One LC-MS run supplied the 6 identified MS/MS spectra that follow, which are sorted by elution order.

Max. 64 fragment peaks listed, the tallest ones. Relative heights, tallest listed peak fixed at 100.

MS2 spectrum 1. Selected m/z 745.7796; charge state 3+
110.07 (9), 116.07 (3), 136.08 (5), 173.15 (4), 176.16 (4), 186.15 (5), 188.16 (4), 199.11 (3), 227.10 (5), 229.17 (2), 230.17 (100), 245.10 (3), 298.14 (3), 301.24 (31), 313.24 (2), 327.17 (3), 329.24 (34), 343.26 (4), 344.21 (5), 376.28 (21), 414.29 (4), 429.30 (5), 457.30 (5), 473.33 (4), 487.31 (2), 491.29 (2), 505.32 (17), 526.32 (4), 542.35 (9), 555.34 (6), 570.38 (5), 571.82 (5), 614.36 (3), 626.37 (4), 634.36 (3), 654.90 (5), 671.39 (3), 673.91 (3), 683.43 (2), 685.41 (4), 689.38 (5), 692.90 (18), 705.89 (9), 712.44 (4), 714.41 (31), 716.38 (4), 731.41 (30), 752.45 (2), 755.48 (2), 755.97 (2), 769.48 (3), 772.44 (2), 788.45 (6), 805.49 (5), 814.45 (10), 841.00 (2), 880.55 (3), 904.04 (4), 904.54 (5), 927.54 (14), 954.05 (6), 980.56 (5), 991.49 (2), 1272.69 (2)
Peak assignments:
376.28	y(1) +K(tmt)
505.32	y(2) +E
634.36	y(3) +E
731.41	y(4) +P
927.54	y(6) +PV
805.49	y(9)(2+) +PK(tmt)K(succ)
841.00	y(10)(2+) +A
954.05	y(12)(2+) +PE
329.24	b(1) +(tmt)-V
555.34	b(3) +PE
626.37	b(4) +A
654.90	b(7)(2+) +PK(tmt)K(succ)
487.31	y(2)-H2O
301.24	a(1)
298.14	int. PEA
683.43	int. PK(tmt)K(succ)
752.45	int. PEAPK(tmt)
980.56	int. PEAPK(tmt)K(succ)
230.17	intact tag
Shortlist:
1. (tmt)-VPEAPK(tmt)K(succ)PVPEEK(tmt) 85%
2. none of these 15%
Modifications: a TMT 6/10/11-plex tag on the N-terminus, a TMT 6/10/11-plex tag on K6, succinylation on K7 and a TMT 6/10/11-plex tag on K13
Formula: C94[13C]12H174N19[15N]3O29
Monoisotopic mass: 2234.3131 Da
Neutral mass: 2234.317 Da

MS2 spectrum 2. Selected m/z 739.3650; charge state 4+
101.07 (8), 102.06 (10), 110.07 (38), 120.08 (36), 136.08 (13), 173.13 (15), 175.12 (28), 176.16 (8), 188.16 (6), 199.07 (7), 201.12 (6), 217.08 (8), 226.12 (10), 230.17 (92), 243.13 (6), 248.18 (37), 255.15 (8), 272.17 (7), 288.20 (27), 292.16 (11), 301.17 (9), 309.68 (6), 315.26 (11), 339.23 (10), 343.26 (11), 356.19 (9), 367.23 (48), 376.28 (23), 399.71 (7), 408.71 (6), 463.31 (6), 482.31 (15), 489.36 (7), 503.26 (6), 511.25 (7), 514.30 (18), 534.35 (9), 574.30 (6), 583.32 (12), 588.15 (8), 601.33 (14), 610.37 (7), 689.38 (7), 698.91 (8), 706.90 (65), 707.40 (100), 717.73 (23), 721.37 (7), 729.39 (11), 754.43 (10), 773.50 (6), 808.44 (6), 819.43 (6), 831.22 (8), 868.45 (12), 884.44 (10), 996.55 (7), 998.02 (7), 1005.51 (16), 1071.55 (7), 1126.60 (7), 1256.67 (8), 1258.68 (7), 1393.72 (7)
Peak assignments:
175.12	y(1) +R
272.17	y(2) +P
482.31	y(4) +PL
610.37	y(5) +Q
868.45	y(7) +EE
1005.51	y(8) +H
503.26	y(8)(2+)
1393.72	y(12)
367.23	b(1) +(tmt)-H
514.30	b(2) +F
601.33	b(3) +S
301.17	b(3)(2+)
729.39	b(4) +Q
408.71	b(5)(2+) +S
255.15	y(2)-NH3
583.32	b(3)-H2O
292.16	b(3)-H2O(2+)
356.19	b(4)-H2O(2+)
399.71	b(5)-H2O(2+)
339.23	a(1)
101.07	Q immonium
102.06	E immonium
110.07	H immonium
120.08	F immonium
230.17	intact tag
Shortlist:
1. (tmt)-HFSQSEDTGNEVFGALHEEQPLPR selected as M+1 98%
Modifications: a TMT 6/10/11-plex tag on the N-terminus
Formula: C126[13C]4H194N35[15N]O43
Monoisotopic mass: 2952.4205 Da
Neutral mass: 2953.431 Da (M+1 peak)

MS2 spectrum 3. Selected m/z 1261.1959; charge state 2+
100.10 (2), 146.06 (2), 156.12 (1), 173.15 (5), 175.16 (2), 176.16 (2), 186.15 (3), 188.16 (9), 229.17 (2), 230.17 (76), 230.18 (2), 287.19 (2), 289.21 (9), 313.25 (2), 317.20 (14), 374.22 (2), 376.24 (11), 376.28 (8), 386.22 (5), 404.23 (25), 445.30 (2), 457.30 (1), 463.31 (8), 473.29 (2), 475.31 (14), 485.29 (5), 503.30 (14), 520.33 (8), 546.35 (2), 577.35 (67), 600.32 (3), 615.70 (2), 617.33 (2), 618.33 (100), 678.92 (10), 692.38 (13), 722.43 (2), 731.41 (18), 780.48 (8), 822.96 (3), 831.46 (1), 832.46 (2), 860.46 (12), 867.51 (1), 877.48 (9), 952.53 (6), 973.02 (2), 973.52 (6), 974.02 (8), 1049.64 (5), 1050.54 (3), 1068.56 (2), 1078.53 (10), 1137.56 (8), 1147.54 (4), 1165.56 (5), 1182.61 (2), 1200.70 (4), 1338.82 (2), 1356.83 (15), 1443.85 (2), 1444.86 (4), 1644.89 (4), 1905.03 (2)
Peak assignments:
376.28	y(1) +K(tmt)
463.31	y(2) +S
520.33	y(3) +G
577.35	y(4) +G
692.38	y(5) +D
1049.64	y(6) +K(tmt)
1356.83	y(9) +PPL
678.92	y(9)(2+)
1443.85	y(10) +S
722.43	y(10)(2+)
831.46	y(11)(2+) +W(diox)
952.53	y(13)(2+) +LE
317.20	b(1) +(tmt)-S
404.23	b(2) +S
503.30	b(3) +V
618.33	b(4) +D
731.41	b(5) +L
860.46	b(6) +E
1078.53	b(7) +W(diox)
1165.56	b(8) +S
973.02	b(13)(2+)
445.30	y(2)-H2O
1338.82	y(9)-H2O
1644.89	y(11)-NH3
822.96	y(11)-NH3(2+)
386.22	b(2)-H2O
485.29	b(3)-H2O
600.32	b(4)-H2O
1147.54	b(8)-H2O
289.21	a(1)
376.24	a(2)
475.31	a(3)
832.46	a(6)
1050.54	a(7)
1137.56	a(8)
473.29	int. K(tmt)D
780.48	int. PPLK(tmt)D
230.17	intact tag
Shortlist:
1. (tmt)-SSVDLEW(diox)SPPLK(tmt)DGGSK(tmt) 90%
Modifications: a TMT 6/10/11-plex tag on the N-terminus, dioxidation on W7, a TMT 6/10/11-plex tag on K12 and a TMT 6/10/11-plex tag on K17
Formula: C103[13C]12H184N23[15N]3O36
Monoisotopic mass: 2520.3680 Da
Neutral mass: 2520.377 Da

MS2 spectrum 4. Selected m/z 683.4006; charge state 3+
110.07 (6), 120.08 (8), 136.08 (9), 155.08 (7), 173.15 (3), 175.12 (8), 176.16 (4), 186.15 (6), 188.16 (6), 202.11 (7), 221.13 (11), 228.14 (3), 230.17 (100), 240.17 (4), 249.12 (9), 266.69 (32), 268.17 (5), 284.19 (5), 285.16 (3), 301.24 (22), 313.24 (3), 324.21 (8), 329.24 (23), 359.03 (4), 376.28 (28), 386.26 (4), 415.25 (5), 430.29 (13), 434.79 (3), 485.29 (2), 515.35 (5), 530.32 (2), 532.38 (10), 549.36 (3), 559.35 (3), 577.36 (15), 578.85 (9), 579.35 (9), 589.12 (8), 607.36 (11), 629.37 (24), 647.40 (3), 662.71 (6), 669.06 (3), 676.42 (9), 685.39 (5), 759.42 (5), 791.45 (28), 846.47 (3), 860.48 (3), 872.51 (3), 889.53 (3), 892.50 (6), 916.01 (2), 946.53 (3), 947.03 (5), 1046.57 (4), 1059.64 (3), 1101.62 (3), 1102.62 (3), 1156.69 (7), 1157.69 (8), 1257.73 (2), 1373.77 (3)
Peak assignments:
376.28	y(1) +K(tmt)
532.38	y(2) +R
266.69	y(2)(2+)
647.40	y(3) +N(deam)
324.21	y(3)(2+)
889.53	y(5) +IE
1059.64	y(7) +GI
530.32	y(7)(2+)
1156.69	y(8) +P
578.85	y(8)(2+)
1257.73	y(9) +T
629.37	y(9)(2+)
860.48	y(13)(2+)
329.24	b(1) +(tmt)-V
430.29	b(2) +T
577.36	b(3) +F
676.42	b(4) +V
791.45	b(5) +D
892.50	b(6) +T
1046.57	b(8) +PG
515.35	y(2)-NH3
759.42	y(4)-NH3
872.51	y(5)-NH3
559.35	b(3)-H2O
301.24	a(1)
549.36	a(3)
155.08	int. PG
221.13	int. TF-CO
249.12	int. TF
268.17	int. PGI
120.08	F immonium
230.17	intact tag
579.35	y(8)(2+) isotope
1157.69	y(8) isotope
Shortlist:
1. (tmt)-VTFVDTPGIIEN(deam)RK(tmt) 99%
Modifications: a TMT 6/10/11-plex tag on the N-terminus, deamidation on N12 and a TMT 6/10/11-plex tag on K14
Formula: C87[13C]8H156N20[15N]2O27
Monoisotopic mass: 2047.1719 Da
Neutral mass: 2047.180 Da

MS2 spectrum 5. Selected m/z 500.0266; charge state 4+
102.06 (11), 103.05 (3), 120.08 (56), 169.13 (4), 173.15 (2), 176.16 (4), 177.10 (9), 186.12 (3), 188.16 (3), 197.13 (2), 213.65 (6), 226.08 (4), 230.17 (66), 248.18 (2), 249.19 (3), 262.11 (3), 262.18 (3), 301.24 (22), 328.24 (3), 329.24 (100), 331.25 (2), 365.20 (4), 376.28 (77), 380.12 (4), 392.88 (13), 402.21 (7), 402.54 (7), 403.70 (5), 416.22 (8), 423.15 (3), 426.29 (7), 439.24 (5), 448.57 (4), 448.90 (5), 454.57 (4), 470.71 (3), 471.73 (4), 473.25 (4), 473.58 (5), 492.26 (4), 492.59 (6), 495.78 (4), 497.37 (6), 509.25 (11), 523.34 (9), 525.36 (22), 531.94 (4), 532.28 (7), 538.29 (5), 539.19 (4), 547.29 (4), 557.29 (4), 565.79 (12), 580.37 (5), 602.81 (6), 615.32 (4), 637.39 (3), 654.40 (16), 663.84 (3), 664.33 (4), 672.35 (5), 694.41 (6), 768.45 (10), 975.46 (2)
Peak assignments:
376.28	y(1) +K(tmt)
523.34	y(2) +F
262.18	y(2)(2+)
580.37	y(3) +G
637.39	y(4) +G
694.41	y(5) +G
509.25	y(8)(2+) +GE(ca)V
565.79	y(9)(2+) +L
615.32	y(10)(2+) +V
672.35	y(11)(2+) +N
329.24	b(1) +(tmt)-V
426.29	b(2) +P
525.36	b(3) +V
654.40	b(4) +E
768.45	b(5) +N
471.73	y(7)-H2O(2+)
663.84	y(11)-NH3(2+)
301.24	a(1)
497.37	a(3)
169.13	int. PV-CO
197.13	int. PV
102.06	E immonium
120.08	F immonium
230.17	intact tag
664.33	y(11)-NH3(2+) isotope
Shortlist:
1. (tmt)-VPVENVLGEVGGGFK(tmt), carrying a calcium ion in place of two protons (+37.947 Da) at an undetermined site 90%
Neutral mass: 1996.077 Da

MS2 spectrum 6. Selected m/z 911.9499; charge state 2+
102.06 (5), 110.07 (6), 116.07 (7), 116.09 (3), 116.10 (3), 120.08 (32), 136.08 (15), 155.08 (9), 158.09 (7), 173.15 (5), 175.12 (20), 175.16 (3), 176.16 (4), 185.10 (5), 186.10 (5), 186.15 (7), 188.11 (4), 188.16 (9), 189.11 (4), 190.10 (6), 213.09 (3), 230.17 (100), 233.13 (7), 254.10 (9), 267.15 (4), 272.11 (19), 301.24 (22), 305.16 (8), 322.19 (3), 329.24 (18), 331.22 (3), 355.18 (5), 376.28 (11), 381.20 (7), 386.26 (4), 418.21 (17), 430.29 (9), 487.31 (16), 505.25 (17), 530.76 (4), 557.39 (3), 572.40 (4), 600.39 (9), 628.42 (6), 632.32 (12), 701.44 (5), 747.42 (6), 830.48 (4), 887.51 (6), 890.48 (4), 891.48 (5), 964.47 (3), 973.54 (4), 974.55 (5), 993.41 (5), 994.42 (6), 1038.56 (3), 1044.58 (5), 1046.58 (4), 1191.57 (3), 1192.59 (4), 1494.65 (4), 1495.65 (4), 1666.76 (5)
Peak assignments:
175.12	y(1) +R
322.19	y(2) +F
993.41	y(7)
1494.65	y(12)
329.24	b(1) +(tmt)-V
430.29	b(2) +T
487.31	b(3) +G
600.39	b(4) +L
701.44	b(5) +T
830.48	b(6) +E
887.51	b(7) +G
158.09	y(1)-NH3
305.16	y(2)-NH3
301.24	a(1)
572.40	a(4)
102.06	E immonium
120.08	F immonium
136.08	Y immonium
230.17	intact tag
994.42	y(7) isotope
1495.65	y(12) isotope
Shortlist:
1. (tmt)-VTGLTEGLEY(ph)EFR 98%
Modifications: a TMT 6/10/11-plex tag on the N-terminus and phosphorylation on Y10
Formula: C76[13C]4H125N17[15N]O28P
Monoisotopic mass: 1821.8753 Da
Neutral mass: 1821.885 Da

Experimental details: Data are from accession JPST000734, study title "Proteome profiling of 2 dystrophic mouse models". Sampled organism(s): Mus musculus. Proteins were proteolysed with trypsin. Spectra were recorded on Q Exactive using HCD fragmentation.